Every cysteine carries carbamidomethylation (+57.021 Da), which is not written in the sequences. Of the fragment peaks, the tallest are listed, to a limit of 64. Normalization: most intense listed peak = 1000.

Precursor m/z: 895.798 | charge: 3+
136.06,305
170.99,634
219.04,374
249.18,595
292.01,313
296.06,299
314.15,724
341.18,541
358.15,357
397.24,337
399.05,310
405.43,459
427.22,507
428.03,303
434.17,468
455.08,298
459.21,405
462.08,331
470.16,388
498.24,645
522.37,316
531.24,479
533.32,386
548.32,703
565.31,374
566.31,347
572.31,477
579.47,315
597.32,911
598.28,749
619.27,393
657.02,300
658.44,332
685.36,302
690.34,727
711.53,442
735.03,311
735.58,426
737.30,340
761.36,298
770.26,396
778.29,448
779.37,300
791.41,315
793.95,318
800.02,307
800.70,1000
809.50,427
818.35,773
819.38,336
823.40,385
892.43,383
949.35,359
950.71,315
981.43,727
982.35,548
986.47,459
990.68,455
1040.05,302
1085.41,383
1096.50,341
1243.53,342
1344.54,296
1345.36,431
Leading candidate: YLPSEIAVLVGTVTFNYQAANTGEK (0.90)
Modifications: none
Share of listed intensity explained: 27%
Bonds covered: 9 of 24
From protein: Glutamine-dependent NAD(+) synthetase (nadE, Q113T9)
Protein positions: 72-96
Protein's organism: Trichodesmium erythraeum
Precursor neutral mass: 2684.372 Da
Ions assigned:
y4: 434.17
y5 +N: 548.32
y6 +A: 619.27
y7 +A: 690.34
y8 +Q: 818.35
y9 +Y: 981.43
y15++: 800.70
b5++: 296.06
b9: 986.47
b6-H2O: 685.36
a2: 249.18
immonium Y: 136.06
y8 iso1: 819.38
y9 iso1: 982.35

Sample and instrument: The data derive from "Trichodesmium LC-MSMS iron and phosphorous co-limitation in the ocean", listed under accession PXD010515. Organism(s): Trichodesmium erythraeum IMS101. Sample details: strain: IMS101. The protease used was trypsin. The data come from Orbitrap Fusion. The fragment scans are low resolution (about ±0.5 m/z).